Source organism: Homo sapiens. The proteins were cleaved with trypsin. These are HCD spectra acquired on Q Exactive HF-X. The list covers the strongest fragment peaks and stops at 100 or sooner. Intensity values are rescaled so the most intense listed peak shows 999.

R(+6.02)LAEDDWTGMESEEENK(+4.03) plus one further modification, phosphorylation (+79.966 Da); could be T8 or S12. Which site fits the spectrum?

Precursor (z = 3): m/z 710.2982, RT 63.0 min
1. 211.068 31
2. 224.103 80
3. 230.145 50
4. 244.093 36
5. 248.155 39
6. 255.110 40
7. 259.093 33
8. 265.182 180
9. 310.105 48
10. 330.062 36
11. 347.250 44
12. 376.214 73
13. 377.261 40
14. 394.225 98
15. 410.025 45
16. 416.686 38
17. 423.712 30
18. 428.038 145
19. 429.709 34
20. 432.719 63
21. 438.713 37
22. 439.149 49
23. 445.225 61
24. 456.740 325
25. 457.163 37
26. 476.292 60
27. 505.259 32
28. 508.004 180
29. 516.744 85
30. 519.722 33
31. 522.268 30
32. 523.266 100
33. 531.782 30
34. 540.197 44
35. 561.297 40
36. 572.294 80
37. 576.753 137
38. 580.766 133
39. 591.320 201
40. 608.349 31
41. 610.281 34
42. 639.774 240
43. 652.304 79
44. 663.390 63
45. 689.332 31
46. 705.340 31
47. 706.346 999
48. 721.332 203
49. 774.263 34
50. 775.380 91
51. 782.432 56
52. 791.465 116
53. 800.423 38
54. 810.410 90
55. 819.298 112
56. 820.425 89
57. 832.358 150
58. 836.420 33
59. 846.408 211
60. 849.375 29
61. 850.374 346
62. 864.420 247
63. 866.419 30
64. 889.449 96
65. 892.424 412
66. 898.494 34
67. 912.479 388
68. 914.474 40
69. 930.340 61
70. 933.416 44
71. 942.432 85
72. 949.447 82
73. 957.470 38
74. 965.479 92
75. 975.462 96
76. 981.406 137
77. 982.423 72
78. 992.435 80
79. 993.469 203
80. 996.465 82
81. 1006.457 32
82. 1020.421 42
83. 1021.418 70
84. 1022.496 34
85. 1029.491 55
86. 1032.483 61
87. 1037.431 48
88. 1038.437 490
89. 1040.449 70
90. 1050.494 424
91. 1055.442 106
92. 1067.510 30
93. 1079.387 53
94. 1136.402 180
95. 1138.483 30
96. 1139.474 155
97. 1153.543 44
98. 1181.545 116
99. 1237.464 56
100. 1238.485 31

The modification is assigned to S12: R(+6.02)LAEDDWTGMES(+79.97)EEENK(+4.03). Compatible with b8 at 993.469, b9 at 1050.494 and y9 at 1136.402: S12. Not compatible: T8.

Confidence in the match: high
Marked peaks:
265.182 → y2
394.225 → y3
523.266 → y4
652.304 → y5
819.298 → y6
1079.387 → y8
540.197 → y8^2+
1136.402 → y9
1237.464 → y10
347.250 → b3
476.292 → b4
591.320 → b5
706.346 → b6
892.424 → b7
993.469 → b8
1050.494 → b9
1181.545 → b10
248.155 → y2-NH3
376.214 → y3-H2O
505.259 → y4-H2O
721.332 → y6-H3PO4
850.374 → y7-H3PO4
930.340 → y7-H2O
981.406 → y8-H3PO4
1038.437 → y9-H3PO4
519.722 → y9-H3PO4^2+
1139.474 → y10-H3PO4
975.462 → b8-H2O
1032.483 → b9-H2O
516.744 → b9-H2O^2+
965.479 → a8
1022.496 → a9
1153.543 → a10
244.093 → int(EN)
259.093 → int(EE)